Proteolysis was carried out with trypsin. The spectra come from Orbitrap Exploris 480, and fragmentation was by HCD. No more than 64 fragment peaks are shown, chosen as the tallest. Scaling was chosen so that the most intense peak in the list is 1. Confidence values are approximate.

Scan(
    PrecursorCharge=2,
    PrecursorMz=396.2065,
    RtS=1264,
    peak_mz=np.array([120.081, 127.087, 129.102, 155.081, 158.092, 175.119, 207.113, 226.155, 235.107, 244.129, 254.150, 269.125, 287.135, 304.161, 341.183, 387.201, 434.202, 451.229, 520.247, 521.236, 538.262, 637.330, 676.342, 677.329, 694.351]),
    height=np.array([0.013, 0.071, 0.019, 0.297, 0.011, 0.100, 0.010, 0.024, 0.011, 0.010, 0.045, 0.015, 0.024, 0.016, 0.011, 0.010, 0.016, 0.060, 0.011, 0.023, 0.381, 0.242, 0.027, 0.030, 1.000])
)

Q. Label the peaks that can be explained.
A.
175.119  y1
304.161  y2
451.229  y3
538.262  y4
637.330  y5
694.351  y6
155.081  b2
254.150  b3
341.183  b4
158.092  y1-NH3
287.135  y2-NH3
434.202  y3-NH3
520.247  y4-H2O
521.236  y4-NH3
676.342  y6-H2O
677.329  y6-NH3
127.087  a2
226.155  a3
387.201  precursor-H2O²⁺
207.113  SF-CO internal
235.107  SF internal
244.129  GVS internal
120.081  immonium F

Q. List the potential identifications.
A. PGVSFER
Estimated confidence: 99%
Alternatives: n/a

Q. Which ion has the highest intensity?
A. m/z 694.351 corresponds to y6, i.e. the last 6 residues (GVSFER), charge 1+.

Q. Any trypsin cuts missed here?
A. None were missed.

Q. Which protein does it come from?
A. ATP-dependent zinc metalloprotease FtsH (ftsH, B2UMY1), residues 483 to 489.

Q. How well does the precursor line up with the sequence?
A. Calculated m/z: 396.2060; error: +1.4 ppm.